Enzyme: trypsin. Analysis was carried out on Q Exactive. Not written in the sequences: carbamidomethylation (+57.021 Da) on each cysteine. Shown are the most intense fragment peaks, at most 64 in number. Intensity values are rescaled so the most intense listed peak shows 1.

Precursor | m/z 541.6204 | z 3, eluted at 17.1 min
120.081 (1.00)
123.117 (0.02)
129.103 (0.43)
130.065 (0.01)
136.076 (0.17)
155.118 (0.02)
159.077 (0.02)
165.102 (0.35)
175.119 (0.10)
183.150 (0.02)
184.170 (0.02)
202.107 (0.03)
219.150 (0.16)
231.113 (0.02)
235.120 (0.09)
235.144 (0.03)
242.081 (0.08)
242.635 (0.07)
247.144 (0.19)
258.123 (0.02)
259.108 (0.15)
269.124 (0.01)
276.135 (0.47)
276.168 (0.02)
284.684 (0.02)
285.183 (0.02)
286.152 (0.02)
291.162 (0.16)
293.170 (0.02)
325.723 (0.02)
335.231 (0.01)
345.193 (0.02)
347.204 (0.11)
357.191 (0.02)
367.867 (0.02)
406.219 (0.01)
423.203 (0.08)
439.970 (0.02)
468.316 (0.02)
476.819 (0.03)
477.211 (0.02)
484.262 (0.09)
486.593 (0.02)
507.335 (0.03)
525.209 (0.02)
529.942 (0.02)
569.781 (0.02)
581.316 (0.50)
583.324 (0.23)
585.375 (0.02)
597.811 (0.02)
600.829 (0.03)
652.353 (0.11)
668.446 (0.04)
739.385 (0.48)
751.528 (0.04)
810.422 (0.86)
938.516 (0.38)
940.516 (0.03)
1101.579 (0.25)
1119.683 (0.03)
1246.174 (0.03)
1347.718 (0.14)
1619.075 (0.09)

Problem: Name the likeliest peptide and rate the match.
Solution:
  FQFVYKASAPHATR (prob. 99%)

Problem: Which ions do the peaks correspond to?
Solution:
120.08	imm. F
136.08	imm. Y
159.08	internal-AS
165.10	y3-H2O^2
175.12	y1
219.15	internal-FV-CO
235.12	internal-PH
242.64	y4^2
247.14	internal-FV
258.12	b2-H2O
259.11	b2-NH3
276.14	b2
276.17	y2
291.16	y5^2
347.20	y3
423.20	b3
484.26	y4
581.32	y5
600.83	y11^2
652.35	y6
739.39	y7
810.42	y8
938.52	y9
1101.58	y10
1347.72	y12